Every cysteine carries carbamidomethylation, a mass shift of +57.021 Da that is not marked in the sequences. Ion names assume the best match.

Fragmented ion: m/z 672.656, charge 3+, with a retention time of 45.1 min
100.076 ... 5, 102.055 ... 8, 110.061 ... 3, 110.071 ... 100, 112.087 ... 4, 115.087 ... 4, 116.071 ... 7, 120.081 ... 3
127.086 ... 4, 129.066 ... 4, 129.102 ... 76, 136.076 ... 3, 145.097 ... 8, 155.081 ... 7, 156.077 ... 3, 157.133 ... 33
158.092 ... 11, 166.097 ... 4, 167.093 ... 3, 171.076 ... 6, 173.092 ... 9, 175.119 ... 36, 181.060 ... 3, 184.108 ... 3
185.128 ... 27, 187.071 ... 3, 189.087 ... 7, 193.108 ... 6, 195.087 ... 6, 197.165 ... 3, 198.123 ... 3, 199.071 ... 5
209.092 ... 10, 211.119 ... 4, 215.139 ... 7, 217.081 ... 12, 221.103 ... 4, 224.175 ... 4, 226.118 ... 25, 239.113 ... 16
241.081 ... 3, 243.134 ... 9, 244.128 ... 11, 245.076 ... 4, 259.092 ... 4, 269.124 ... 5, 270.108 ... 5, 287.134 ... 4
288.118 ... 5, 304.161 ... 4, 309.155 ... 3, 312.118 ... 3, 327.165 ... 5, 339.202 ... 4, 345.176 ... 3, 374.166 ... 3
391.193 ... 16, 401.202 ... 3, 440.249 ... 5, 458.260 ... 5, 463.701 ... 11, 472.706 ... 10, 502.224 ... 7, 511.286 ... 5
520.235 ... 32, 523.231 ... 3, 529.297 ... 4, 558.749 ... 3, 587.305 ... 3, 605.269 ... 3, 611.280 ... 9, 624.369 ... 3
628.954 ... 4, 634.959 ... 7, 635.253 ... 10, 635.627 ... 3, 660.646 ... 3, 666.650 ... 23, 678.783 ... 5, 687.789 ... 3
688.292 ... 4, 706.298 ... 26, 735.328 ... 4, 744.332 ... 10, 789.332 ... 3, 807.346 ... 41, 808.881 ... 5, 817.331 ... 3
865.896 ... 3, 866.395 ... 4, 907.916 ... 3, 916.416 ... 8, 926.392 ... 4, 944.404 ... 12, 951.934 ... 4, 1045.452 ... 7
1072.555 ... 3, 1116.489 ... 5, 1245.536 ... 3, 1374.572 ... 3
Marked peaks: 175.12 y1+, 304.16 y2+, 391.19 y3+, 520.24 y4+, 706.30 y6+, 807.35 y7+, 944.40 y8+, 472.71 y8++, 1045.45 y9+, 523.23 y9++, 1116.49 y10+, 558.75 y10++, 1245.54 y11+, 1374.57 y12+, 687.79 y12++, 744.33 y13++, 865.90 y15++, 916.42 y16++, 611.28 y16+++, 951.93 y17++, 634.96 y17+++, 185.13 b2+, 401.20 b4+, 529.30 b5+, 1072.56 b10+, 158.09 y1-NH3+, 287.13 y2-NH3+, 374.17 y3-NH3+, 502.22 y4-H2O+, 688.29 y6-H2O+, 789.33 y7-H2O+, 926.39 y8-H2O+, 463.70 y8-H2O++, 678.78 y12-H2O++, 735.33 y13-H2O++, 511.29 b5-H2O+, 624.37 b6-H2O+, 157.13 a2+, 666.65 p-H2O+++, 145.10 int. AT-CO, 155.08 int. AT-H2O, 173.09 int. AT, 187.07 int. AD, 189.09 int. TD-CO, 199.07 int. TD-H2O, 211.12 int. TH-CO, 215.14 int. LE-CO, 217.08 int. TD, 221.10 int. TH-H2O, 239.11 int. TH, 241.08 int. EE-H2O, 243.13 int. LE, 244.13 int. DK, 245.08 int. DE, 259.09 int. EE, 270.11 int. ATD-H2O, 288.12 int. ATD, 327.17 int. TDK-H2O, 345.18 int. TDK, 458.26 int. TDKL, 102.06 immonium E, 110.07 immonium H, 112.09 immonium R-NH3, 866.40 y15++ isotope
First choice: IATDKLEEATHTADESER (confident)
Modified residues: none; Molecular formula: C82H134N24O35; Monoisotopic mass: 2014.9443 Da; Matched intensity: 73%; Bond coverage: 16 of 17; Observed mass: 2014.946 Da; Order taken from the database: A13-D14

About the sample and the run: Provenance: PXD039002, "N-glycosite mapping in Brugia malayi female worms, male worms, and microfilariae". Origin (species): Brugia malayi. Sample details: material: microfilariae; time: microfilariae; treatment: PNGase F deglycosylation in 18O water; extract: total tryptic peptides (no enrichment). Cleaved with trypsin. Instrument: Q Exactive; fragmentation: HCD.